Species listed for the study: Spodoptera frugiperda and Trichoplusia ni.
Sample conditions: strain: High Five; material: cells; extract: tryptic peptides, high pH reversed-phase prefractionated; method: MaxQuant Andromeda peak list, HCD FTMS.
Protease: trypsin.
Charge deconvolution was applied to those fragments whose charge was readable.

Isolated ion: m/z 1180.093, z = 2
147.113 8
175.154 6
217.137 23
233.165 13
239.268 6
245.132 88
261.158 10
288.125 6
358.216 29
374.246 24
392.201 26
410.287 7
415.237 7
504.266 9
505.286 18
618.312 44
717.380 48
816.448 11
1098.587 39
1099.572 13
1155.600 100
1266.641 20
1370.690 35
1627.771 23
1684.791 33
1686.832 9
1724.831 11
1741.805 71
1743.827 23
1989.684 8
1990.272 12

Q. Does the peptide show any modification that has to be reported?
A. Yes (carbamidomethylation on C9).

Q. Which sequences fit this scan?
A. IMLFLGGPC(+57.02)SQGPGQVVNDELK [0.99]

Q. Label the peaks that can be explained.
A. {"147.113": "y1 +K", "504.266": "y4 +DEL", "618.312": "y5 +N", "717.380": "y6 +V", "816.448": "y7 +V", "1098.587": "y10 +PGQ", "1155.600": "y11 +G", "1370.690": "y13 +SQ", "1627.771": "y15 +PC(+57.02)", "1684.791": "y16 +G", "1741.805": "y17 +G", "245.132": "b2 +IM", "358.216": "b3 +L", "505.286": "b4 +F", "1266.641": "y12-NH3", "217.137": "a2", "233.165": "internal-LF-CO", "261.158": "internal-LF", "374.246": "internal-LFL", "392.201": "internal-MLF"}

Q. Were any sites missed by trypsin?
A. The peptide contains none.